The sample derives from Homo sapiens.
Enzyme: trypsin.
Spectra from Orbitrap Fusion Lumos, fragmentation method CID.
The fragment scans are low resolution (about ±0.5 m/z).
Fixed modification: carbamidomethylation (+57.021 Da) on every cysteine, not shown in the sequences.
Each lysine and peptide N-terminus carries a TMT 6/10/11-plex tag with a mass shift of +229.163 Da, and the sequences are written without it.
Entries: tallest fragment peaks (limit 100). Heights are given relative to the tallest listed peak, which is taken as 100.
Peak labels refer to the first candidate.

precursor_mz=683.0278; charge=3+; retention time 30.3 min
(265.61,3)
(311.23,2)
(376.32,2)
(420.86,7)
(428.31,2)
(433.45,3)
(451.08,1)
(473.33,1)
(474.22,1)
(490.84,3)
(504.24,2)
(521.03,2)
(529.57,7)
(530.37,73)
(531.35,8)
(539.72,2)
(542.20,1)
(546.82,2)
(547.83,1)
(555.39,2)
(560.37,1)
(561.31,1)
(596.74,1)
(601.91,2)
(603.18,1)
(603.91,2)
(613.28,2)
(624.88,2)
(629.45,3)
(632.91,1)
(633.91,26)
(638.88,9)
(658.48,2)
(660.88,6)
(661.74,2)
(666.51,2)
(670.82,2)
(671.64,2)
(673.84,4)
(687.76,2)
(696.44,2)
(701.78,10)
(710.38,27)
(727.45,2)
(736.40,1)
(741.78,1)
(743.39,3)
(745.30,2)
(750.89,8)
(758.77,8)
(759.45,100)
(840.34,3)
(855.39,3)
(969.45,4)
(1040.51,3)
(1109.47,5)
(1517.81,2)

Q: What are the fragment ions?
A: 265.61 is y3++, 376.32 is y1, 420.86 is y6++, 428.31 is b2, 433.45 is y2, 490.84 is y8-H3PO4++, 521.03 is b8++, 530.37 is y3, 531.35 is y3 isotope, 555.39 is b9-H3PO4++, 629.45 is y4, 743.39 is y5, 758.77 is b13-H3PO4++, 759.45 is b12++, 840.34 is y6, 855.39 is b6, 969.45 is b7, 1040.51 is b8, 1109.47 is b9-H3PO4

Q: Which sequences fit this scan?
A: {"VVNANQNAS(ph)PNVPGK": "99%"}

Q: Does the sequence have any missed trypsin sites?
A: Zero missed sites.